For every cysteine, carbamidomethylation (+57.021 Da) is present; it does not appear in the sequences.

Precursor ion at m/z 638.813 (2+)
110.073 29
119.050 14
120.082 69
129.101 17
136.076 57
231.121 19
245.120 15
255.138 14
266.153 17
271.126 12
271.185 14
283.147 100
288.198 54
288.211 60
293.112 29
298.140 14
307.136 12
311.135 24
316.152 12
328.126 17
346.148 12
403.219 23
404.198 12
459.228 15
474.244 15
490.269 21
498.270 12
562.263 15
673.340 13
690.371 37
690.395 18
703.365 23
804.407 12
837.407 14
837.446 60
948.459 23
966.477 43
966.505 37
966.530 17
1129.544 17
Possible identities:
* FYEFSLSDLR, probability 0.99
PTMs: none | Cleavages seen: 6 of 9 | Source protein: Cytoplasmic dynein 2 heavy chain 1 (Dync2h1, Q45VK7) | Protein positions: 3887-3896 | Neutral mass: 1275.611 Da
Peak labels:
283.147 → a2+
120.082 → immonium F
837.446 → y7+
136.076 → immonium Y
288.198 → y2+
966.477 → y8+
690.371 → y6+
293.112 → int(YE)
311.135 → b2+
403.219 → y3+
948.459 → y8-H2O+
1129.544 → y9+
673.340 → y6-NH3+

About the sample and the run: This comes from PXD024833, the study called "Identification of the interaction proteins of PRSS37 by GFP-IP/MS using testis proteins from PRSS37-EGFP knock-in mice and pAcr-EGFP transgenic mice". Sample origin: Mus musculus. Sample details: material: testis; genotype: pAcr-EGFP transgenic; extract: anti-GFP immunoprecipitation. Protease for the digest: trypsin. Instrument of acquisition: TripleTOF 5600.